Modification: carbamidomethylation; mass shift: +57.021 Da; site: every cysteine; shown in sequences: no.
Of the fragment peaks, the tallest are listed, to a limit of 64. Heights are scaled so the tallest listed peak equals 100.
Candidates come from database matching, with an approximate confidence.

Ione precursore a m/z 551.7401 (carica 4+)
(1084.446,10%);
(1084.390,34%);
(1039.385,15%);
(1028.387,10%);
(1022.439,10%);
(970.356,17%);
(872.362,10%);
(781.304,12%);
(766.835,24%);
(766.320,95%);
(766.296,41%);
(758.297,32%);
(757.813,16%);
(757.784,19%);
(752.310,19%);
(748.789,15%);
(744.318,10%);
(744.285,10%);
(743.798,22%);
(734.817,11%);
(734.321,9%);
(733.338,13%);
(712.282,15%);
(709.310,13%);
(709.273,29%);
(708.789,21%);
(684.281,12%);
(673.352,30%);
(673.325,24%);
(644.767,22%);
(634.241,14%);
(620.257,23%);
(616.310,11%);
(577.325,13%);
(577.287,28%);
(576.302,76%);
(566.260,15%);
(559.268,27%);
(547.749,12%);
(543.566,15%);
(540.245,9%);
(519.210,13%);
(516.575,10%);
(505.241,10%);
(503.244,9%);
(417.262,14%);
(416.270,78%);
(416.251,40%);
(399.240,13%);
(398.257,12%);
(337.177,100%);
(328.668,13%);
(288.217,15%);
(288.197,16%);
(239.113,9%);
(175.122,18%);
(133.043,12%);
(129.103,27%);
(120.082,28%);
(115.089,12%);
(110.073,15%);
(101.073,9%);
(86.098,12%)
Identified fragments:
ion	m/z
L/I immonium	86.098
Q immonium	101.073
H immonium	110.073
F immonium	120.082
C(cam) immonium	133.043
y1	175.122
y2	288.197
y5-NH3 2+	328.668
y5 2+	337.177
y3-H2O	398.257
y3-NH3	399.240
y3	416.270
b5	505.241
b14 3+	543.566
y4-NH3	559.268
y4	576.302
b6	620.257
b11 2+	644.767
y5	673.352
b7	733.338
b13-NH3 2+	757.784
b13 2+	766.320
b9	1022.439
Candidates:
#1 DGFKGDLCEHEENPCQLR [99%]
Mods: only the fixed ones | Chemical formula: C90H138N28O33S2 | Calculated mass: 2202.9423 Da | Explained intensity: 49% | Backbone bonds with an ion: 10 of 17 | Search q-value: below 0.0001 | Protein match: Basement membrane-specific heparan sulfate proteoglycan core protein (HSPG2, P98160)

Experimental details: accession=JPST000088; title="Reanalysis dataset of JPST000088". Sample species: Homo sapiens. Proteins were digested with trypsin. Analysis was carried out on TripleTOF 5600.